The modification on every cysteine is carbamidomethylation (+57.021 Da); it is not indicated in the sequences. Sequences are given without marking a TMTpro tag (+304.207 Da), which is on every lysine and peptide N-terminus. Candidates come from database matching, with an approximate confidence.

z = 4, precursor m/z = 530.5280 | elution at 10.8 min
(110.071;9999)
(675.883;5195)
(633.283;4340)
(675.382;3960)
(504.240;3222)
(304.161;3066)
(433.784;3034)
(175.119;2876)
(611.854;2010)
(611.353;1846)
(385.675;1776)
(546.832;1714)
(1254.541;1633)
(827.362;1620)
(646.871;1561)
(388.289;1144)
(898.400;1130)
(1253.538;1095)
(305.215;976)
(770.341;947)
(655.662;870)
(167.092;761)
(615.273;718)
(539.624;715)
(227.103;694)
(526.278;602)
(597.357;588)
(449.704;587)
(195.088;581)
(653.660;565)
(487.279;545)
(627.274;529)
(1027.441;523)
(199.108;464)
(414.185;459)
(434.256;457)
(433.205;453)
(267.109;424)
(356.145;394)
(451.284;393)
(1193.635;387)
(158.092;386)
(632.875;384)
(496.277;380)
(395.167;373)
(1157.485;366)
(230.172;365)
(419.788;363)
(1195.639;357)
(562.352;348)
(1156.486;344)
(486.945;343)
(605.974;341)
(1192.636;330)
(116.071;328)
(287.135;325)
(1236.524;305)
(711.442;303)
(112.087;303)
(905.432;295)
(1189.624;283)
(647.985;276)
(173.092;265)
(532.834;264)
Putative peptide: EKPEEAGHEAEER (confidence 99%)
PTMs: only the fixed ones | Formula: C77[13C]14H145N21[15N]4O32 | Mass error: -0.5 ppm | Explained intensity: 85% | Bonds covered: 12 of 12 | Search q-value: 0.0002 | Observed mass: 2118.083 Da
Fragment matches: 175.119 = y1; 304.161 = y2; 433.205 = y3; 504.240 = y4; 633.283 = y5; 770.341 = y6; 385.675 = y6++; 827.362 = y7; 414.185 = y7++; 898.400 = y8; 449.704 = y8++; 1027.441 = y9; 1156.486 = y10; 1253.538 = y11; 627.274 = y11++; 434.256 = b1; 433.784 = b2++; 546.832 = b4++; 611.353 = b5++; 646.871 = b6++; 675.382 = b7++; 496.277 = b8+++; 158.092 = y1-NH3; 287.135 = y2-NH3; 615.273 = y5-H2O; 1236.524 = y11-NH3; 167.092 = internal GH-CO; 195.088 = internal GH; 199.108 = internal PE-CO; 227.103 = internal PE; 267.109 = internal HE; 356.145 = internal PEE; 395.167 = internal EAGH; 110.071 = imm(H); 112.087 = imm(R-NH3); 305.215 = cleaved tag; 611.854 = b5++ iso1; 675.883 = b7++ iso1; 1157.485 = y10 iso1; 1254.541 = y11 iso1

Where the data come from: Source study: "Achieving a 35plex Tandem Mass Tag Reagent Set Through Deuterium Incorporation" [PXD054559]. Taxon: Homo sapiens. Conditions of this sample: material: cells. Proteins were subjected to digestion with trypsin. The method of fragmentation was HCD.